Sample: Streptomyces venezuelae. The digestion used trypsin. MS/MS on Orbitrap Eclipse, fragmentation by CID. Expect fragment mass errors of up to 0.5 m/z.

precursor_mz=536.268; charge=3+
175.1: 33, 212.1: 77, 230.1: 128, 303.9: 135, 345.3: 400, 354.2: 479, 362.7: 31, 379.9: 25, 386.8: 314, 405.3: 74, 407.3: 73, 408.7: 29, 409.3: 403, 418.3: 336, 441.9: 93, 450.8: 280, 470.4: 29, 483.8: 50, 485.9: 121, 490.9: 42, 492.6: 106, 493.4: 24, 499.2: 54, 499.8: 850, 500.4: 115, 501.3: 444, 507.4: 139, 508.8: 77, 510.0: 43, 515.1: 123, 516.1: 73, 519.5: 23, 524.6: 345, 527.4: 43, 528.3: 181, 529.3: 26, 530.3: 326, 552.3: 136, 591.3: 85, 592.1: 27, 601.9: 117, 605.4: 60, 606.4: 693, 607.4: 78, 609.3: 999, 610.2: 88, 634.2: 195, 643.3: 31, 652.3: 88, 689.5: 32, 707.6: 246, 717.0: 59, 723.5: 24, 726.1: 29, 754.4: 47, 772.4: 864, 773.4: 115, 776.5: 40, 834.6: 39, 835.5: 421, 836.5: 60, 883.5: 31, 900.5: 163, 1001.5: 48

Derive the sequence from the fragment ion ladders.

The precursor m/z of 536.268 at charge 3+ translates to a neutral mass of 1605.782 Da.

From the C-terminus, the y series, with water plus one proton (19.018) as its origin:
y1 175.1: +156.1 = R
y3 405.3: +230.2 = a gap that could be D + D, or E + T, or M + V
y4 552.3: +147.0 = a mass that would fit F, or M(+15.99)
y5 609.3: +57.0 = G
y6 772.4: +163.1 = Y
y7 900.5: +128.1 = Q
y8 1001.5: +101.0 = T
Remaining mass between the last y ion and MH+: 605.3 = a gap that could be D + W, after taking off the terminal +304.21

b ladder, read from the N-terminal end, beginning with a proton (1.007):
b2 507.4: +506.4 = a gap that could be A + M, or D + S, or T + T, after taking off the terminal +304.21
b3 606.4: +99.0 = V
b4 707.6: +101.2 = T
b5 835.5: +127.9 = Q

These singly charged ions give only part of the sequence: [gap 506.4]VTQYG[gap 147.0][gap 230.2]R.

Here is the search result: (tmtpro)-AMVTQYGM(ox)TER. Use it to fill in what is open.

506.4 = (tmtpro)-AM (calculated 506.285)
147.0 = M(ox) (calculated 147.035)
230.2 = TE (calculated 230.090)
Total: 1605.782 Da calculated, 1605.782 Da from the precursor.

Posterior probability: 0.99
Assignments:
- 175.1: y1 +R
- 405.3: y3 +TE
- 552.3: y4 +M(ox)
- 609.3: y5 +G
- 772.4: y6 +Y
- 386.8: y6++
- 900.5: y7 +Q
- 450.8: y7++
- 1001.5: y8 +T
- 501.3: y8++
- 507.4: b2 +(tmtpro)-AM
- 606.4: b3 +V
- 303.9: b3++
- 707.6: b4 +T
- 835.5: b5 +Q
- 418.3: b5++
- 499.8: b6++ +Y
- 528.3: b7++ +G
- 601.9: b8++ +M(ox)
- 652.3: b9++ +T
- 717.0: b10++ +E
- 591.3: y5-H2O
- 883.5: y7-NH3
- 441.9: y7-H2O++
- 689.5: b4-H2O
- 409.3: b5-H2O++
- 490.9: b6-H2O++
- 530.3: precursor-H2O+++
- 592.1: y5-H2O 13C
- 610.2: y5 13C
- 773.4: y6 13C
- 836.5: b5 13C